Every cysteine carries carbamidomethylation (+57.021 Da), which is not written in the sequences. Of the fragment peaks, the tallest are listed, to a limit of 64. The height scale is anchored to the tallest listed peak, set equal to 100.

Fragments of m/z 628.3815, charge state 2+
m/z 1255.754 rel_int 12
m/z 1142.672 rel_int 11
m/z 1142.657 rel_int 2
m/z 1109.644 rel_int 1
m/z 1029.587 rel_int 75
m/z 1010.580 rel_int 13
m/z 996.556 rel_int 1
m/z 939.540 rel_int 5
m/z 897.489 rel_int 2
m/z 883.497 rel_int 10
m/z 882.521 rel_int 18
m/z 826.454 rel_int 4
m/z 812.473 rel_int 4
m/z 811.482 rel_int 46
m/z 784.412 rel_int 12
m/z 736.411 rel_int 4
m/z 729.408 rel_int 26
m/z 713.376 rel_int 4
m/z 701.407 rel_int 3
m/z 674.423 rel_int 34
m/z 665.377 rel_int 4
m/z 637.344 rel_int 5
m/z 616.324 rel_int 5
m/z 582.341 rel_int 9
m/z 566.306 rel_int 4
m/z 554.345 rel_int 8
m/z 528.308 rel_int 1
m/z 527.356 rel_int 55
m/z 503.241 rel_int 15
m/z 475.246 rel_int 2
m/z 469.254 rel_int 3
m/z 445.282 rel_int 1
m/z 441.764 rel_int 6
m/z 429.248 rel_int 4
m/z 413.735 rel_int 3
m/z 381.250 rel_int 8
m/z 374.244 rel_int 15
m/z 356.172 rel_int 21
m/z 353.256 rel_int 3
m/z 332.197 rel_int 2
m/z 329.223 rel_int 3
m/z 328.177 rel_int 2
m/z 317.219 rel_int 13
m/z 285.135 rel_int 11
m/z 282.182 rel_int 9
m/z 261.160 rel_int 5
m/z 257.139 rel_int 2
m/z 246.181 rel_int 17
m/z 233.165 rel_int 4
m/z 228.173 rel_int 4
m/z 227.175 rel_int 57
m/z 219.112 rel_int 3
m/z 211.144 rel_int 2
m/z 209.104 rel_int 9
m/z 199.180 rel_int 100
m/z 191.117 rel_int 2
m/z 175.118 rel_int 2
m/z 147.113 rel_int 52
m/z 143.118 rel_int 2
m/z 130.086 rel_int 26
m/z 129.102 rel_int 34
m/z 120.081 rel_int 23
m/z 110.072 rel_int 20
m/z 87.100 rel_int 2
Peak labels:
147.113: y1
246.181: y2
317.219: y3
527.356: y5
674.423: y6
811.482: y7
882.521: y8
441.764: y8 2+
1029.587: y9
1142.672: y10
227.175: b2
374.244: b3
445.282: b4
582.341: b5
729.408: b6
826.454: b7
413.735: b7 2+
939.540: b8
1010.580: b9
1109.644: b10
129.102: y1-H2O
130.086: y1-NH3
199.180: a2
554.345: a5
1255.754: p
191.117: internal FA-CO
209.104: internal AH
211.144: internal PI
219.112: internal FA
233.165: internal IF-CO
257.139: internal HF-CO
261.160: internal IF
282.182: internal PIA
285.135: internal HF
332.197: internal IFA
356.172: internal FAH
381.250: internal PIAV
429.248: internal FPIA
469.254: internal IFAH
503.241: internal FAHF
110.072: immonium H
120.081: immonium F
Matches:
1. IIFAHFPIAVK [very strong]
Theoretical neutral mass: 1254.7489 Da; Mass error: -0.3 ppm; Explained intensity: 91%; Bonds covered: 10 of 10; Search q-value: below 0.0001; Organism: Nitrososphaera viennensis; Measured neutral mass: 1254.748 Da; Stretches of unproven order: none

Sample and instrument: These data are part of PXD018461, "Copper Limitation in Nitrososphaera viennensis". The sample derives from Nitrososphaera viennensis EN76. Sample details: strain: EN76; material: cells; treatment: copper limitation (TETA chelator); time: 13 days; extract: TRIzol protein extract. Digestion enzyme: trypsin. Measured on Q Exactive Plus. Multiply charged fragments may be listed at their singly charged m/z, since the data were charge-deconvoluted.